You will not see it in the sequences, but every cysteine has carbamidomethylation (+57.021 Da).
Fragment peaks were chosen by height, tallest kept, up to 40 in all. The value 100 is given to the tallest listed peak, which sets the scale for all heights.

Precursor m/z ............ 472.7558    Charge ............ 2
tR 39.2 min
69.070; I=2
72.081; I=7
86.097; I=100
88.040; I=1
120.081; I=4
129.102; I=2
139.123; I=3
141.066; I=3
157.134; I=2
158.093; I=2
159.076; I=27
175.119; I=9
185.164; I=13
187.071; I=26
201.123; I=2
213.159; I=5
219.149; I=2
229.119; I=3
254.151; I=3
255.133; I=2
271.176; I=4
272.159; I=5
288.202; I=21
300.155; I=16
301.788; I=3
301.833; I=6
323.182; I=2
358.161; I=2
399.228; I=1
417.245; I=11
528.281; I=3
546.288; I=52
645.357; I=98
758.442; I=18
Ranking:
- DAIVEELR (0.99)
Chemical formula: C40H69N11O15
Theoretical neutral mass: 943.4975 Da
Mass error: -0.4 ppm
Share of listed intensity explained: 93%
Protein's organism: Sordaria macrospora
Observed mass: 943.497 Da
Order not shown by the fragments: D1-A2
Assignments: V immonium = 72.081 | L/I immonium = 86.097 | a1 = 88.040 | y1-NH3 = 158.093 | a2 = 159.076 | y1 = 175.119 | internal IV-CO = 185.164 | b2 = 187.071 | internal VE-CO = 201.123 | internal IV = 213.159 | internal VE = 229.119 | y2-NH3 = 271.176 | a3 = 272.159 | y2 = 288.202 | b3 = 300.155 | y5²⁺ = 323.182 | internal VEE = 358.161 | y3 = 417.245 | y4-H2O = 528.281 | y4 = 546.288 | y5 = 645.357 | y6 = 758.442

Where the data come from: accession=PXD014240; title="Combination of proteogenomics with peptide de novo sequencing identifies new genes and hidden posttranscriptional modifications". Origin (species): Sordaria macrospora. Sample details: strain: R19027 (wild type); genotype: wild type; genome: PRJNA391581; material: mycelium; time: 7 days; medium: BMM liquid medium; method: trypsin digestion, pH 8. The sample was digested using trypsin.